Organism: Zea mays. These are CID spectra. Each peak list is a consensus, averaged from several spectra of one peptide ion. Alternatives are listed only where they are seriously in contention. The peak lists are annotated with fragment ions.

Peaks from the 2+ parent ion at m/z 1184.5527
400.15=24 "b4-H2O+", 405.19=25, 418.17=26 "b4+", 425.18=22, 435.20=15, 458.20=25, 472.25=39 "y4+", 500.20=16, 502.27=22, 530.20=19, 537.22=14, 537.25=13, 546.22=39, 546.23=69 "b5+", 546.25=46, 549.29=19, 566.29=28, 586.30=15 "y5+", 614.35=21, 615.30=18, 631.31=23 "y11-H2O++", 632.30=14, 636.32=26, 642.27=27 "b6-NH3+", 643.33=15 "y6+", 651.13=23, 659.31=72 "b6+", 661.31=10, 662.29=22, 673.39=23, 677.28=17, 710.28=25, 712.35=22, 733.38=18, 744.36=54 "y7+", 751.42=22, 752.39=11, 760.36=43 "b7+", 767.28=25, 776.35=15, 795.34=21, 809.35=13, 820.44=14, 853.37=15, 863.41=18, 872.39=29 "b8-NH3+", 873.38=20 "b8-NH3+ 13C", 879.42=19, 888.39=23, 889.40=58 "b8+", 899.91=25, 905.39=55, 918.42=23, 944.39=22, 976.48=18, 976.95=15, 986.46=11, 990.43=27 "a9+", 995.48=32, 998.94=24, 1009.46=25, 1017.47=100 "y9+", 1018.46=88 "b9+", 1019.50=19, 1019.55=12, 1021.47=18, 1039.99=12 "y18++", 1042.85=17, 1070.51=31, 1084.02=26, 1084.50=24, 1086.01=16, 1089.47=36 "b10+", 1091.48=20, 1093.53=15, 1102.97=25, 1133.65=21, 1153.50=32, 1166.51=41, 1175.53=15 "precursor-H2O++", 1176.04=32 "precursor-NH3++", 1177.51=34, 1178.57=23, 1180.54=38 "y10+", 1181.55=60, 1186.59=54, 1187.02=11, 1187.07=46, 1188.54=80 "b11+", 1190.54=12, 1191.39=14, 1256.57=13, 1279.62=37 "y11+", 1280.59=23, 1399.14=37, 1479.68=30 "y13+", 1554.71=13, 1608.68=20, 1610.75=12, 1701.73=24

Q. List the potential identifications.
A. MASQQITEEAVYLC[+57.0215]TGNPMPK
Posterior probability: 0.99

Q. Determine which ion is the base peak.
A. m/z 1017.47 = y9+; the last 9 residues (LCTGNPMPK), charge 1+.

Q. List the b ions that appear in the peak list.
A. b4, b5, b6, b7, b8, b9, b10 and b11.

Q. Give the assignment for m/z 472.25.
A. The identity of the m/z 472.25 peak is y4+: the last 4 residues (PMPK), charge 1+.